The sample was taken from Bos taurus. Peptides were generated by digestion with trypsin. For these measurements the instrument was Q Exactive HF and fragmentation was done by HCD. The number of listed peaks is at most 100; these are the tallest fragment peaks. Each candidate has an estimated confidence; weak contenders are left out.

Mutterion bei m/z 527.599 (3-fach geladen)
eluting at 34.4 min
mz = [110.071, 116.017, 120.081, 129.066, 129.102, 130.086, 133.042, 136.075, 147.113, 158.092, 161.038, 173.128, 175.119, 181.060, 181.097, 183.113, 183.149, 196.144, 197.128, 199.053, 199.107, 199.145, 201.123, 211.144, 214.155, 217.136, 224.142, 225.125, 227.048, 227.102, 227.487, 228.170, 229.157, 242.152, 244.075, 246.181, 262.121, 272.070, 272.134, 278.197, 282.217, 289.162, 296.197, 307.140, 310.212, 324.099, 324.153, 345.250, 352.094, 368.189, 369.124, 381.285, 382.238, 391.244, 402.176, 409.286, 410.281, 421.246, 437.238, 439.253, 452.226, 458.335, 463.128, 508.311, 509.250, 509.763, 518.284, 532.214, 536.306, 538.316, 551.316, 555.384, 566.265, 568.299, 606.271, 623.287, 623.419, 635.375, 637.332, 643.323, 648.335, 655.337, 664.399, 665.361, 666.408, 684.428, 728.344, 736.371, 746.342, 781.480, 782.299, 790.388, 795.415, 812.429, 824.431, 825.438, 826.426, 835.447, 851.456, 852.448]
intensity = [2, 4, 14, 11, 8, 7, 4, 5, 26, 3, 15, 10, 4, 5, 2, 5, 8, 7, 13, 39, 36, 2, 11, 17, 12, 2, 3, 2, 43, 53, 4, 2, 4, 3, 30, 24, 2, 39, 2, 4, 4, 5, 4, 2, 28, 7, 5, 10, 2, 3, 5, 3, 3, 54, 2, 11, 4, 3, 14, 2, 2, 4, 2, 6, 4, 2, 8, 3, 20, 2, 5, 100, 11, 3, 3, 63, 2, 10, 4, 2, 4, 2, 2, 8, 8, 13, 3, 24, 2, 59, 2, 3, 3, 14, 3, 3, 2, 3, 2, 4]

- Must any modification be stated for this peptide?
  Yes. Modification list: carbamidomethylation on C8.

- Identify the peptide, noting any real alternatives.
  * ISIAGGSC[Carbamidomethyl]VIGGGYGGR, secure, 99%

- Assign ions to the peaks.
  C(cam) immonium: 133.042
Y immonium: 136.075
y(1)-NH3: 158.092
a(2): 173.128
y(1): 175.119
b(2)-H2O: 183.113
b(2): 201.123
y(3)-NH3: 272.134
y(3): 289.162
b(3)-H2O: 296.197
y(4): 452.226
y(5): 509.250
y(6): 566.265
b(7)-H2O: 568.299
y(7)-NH3: 606.271
y(7): 623.287
b(8)-H2O: 728.344
y(8): 736.371
b(8): 746.342
y(9): 835.447

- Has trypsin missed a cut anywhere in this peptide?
  None.

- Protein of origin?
  Keratin 6A (KRT6B, A0AAF6ZD56), residues 69 to 85 (other genes whose proteins hold it: 1).

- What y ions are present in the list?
  y1, y3, y4, y5, y6, y7, y8 and y9.